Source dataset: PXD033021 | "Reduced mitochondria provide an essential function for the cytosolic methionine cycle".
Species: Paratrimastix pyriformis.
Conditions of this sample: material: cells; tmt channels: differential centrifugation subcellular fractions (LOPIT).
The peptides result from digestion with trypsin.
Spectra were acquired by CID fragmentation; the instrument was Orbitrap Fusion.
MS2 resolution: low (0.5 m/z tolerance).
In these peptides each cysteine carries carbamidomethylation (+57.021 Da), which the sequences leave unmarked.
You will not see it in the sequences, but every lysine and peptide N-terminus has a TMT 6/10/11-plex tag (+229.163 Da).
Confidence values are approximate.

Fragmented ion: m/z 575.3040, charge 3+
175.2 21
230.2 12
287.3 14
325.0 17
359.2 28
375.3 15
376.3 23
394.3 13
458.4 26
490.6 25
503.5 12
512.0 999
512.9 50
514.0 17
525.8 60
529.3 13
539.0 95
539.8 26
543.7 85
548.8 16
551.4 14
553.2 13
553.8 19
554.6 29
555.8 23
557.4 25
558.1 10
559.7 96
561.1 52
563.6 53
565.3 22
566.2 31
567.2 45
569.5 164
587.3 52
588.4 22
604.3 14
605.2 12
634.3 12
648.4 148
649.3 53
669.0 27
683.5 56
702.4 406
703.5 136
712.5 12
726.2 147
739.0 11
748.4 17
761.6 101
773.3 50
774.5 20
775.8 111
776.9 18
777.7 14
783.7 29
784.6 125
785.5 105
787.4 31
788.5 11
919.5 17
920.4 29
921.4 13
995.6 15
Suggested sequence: Q[Deamidated]VEDAFRPYNVR
Probability correct: 99%
Next best: none
Precursor error: +0.5 ppm
Share of listed intensity explained: 60%
Backbone bonds with an ion: 9 of 11
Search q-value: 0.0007
Source protein: Nucleolin S homeolog (PAPYR_8034, A0ABQ8UBH7)
Protein's organism: Paratrimastix pyriformis
Neutral mass: 1722.890 Da
Matched peaks: y1 175.2, b1 359.2, b2 458.4, y8(2+) 512.0, b7(2+) 539.0, y5 648.4, y5 13C 649.3, b9(2+) 669.0, y11(2+) 683.5, b4 702.4, b4 13C 703.5, b10(2+) 726.2, b5 773.3, b5 13C 774.5, b11(2+) 775.8, y6-NH3 787.4, y6-NH3 13C 788.5, b6 920.4, b6 13C 921.4